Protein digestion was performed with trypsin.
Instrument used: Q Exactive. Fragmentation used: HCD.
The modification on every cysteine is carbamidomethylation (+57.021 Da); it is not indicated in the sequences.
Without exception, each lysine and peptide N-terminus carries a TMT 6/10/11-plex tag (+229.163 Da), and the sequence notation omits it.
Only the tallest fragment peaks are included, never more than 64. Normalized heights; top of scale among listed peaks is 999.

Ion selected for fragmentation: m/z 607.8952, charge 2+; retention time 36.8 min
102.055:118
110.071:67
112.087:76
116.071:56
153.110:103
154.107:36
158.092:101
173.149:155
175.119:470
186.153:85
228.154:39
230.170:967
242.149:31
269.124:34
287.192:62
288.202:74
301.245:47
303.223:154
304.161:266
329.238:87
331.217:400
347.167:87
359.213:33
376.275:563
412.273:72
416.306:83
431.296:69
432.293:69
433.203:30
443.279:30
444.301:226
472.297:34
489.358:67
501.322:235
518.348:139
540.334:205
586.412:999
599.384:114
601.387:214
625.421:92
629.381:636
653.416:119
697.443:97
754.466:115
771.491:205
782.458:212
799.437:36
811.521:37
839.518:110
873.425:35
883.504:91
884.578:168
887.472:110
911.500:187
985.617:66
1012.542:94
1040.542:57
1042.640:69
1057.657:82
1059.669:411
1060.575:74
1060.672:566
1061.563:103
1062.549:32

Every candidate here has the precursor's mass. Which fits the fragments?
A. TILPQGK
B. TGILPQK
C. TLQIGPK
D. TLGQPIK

Pick D, TLGQPIK. Matches (b and y ions) = 6 for A, 6 for B, 6 for C and 10 for D.

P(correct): 99%
Annotated peaks: y3 at 586.41 | intact tag at 230.17 | b4 at 629.38 | y1 at 376.28 | b1 at 331.22 | b3 at 501.32 | b2 at 444.30 | a4 at 601.39 | y5 at 771.49 | y6 at 884.58 | a1 at 303.22 | y5-NH3 at 754.47 | precursor-NH3^2+ at 599.38 | b6 at 839.52 | y4-NH3 at 697.44 | a2 at 416.31 | y2 at 489.36 | a6 at 811.52